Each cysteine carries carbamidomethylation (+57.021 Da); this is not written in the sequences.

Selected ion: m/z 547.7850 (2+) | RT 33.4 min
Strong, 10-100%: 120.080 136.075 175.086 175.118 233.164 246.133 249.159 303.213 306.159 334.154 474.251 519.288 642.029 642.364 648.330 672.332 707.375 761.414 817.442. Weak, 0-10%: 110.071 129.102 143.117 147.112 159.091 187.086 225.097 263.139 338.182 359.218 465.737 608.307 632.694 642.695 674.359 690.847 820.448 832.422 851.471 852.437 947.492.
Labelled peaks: 175.118 = y1 | 303.213 = y2 | 519.288 = y4 | 648.330 = y5 | 761.414 = y6 | 947.492 = y7 | 474.251 = y7²⁺ | 334.154 = b2 | 465.737 = y7-NH3²⁺ | 306.159 = a2 | 120.080 = Imm-F | 159.091 = Imm-W
Best candidate: FWLESEKR
Certainty: confident
Modified residues: none
Error: -0.2 ppm
Share of listed intensity explained: 55%
Backbone bonds with an ion: 6 of 7
Precursor neutral mass: 1093.555 Da

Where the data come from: enzyme=trypsin. Acquisition: HCD on LTQ Orbitrap.